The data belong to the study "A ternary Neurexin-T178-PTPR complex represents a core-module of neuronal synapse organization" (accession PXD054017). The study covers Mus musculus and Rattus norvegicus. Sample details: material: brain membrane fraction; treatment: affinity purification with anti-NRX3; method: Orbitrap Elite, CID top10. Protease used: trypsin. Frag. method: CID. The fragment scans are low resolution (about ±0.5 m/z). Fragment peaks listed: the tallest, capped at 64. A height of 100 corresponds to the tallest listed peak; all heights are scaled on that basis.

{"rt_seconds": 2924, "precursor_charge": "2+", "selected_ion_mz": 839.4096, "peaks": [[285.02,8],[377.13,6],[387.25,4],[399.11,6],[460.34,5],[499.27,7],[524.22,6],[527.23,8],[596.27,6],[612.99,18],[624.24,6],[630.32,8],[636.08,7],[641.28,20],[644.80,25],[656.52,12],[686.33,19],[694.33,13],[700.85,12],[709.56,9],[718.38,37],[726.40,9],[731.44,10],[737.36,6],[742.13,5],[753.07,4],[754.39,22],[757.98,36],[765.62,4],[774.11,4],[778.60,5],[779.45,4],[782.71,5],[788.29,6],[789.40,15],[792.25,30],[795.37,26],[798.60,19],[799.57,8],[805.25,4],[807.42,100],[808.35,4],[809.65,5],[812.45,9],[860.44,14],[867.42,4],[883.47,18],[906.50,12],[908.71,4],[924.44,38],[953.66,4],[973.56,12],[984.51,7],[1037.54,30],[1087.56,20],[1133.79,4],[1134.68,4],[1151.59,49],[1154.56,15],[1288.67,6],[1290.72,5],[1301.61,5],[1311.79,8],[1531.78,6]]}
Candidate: LEFHNIETGIM[+15.9949]TEK - very high, 99%
Modified residues: oxidation on M11; Precursor mass error: -2.0 ppm; Matched intensity: 46%; Backbone bonds with an ion: 10 of 13; Precursor neutral mass: 1676.805 Da; Order not shown by the fragments: L1-E2, G9-I10, T12-E13
Identified fragments: 377.13 [y3 +TEK], 524.22 [y4 +M[+15.9949]], 694.33 [y6 +GI], 795.37 [y7 +T], 924.44 [y8 +E], 1037.54 [y9 +I], 1151.59 [y10 +N], 1288.67 [y11 +H], 644.80 [y11++], 718.38 [y12++ +F], 527.23 [b4], 641.28 [b5 +N], 754.39 [b6 +I], 883.47 [b7 +E], 984.51 [b8 +T], 1154.56 [b10 +GI], 1301.61 [b11 +M[+15.9949]], 1531.78 [b13 +TE], 906.50 [y8-H2O], 709.56 [y12-H2O++], 624.24 [b5-NH3], 737.36 [b6-NH3], 499.27 [a4], 726.40 [a6]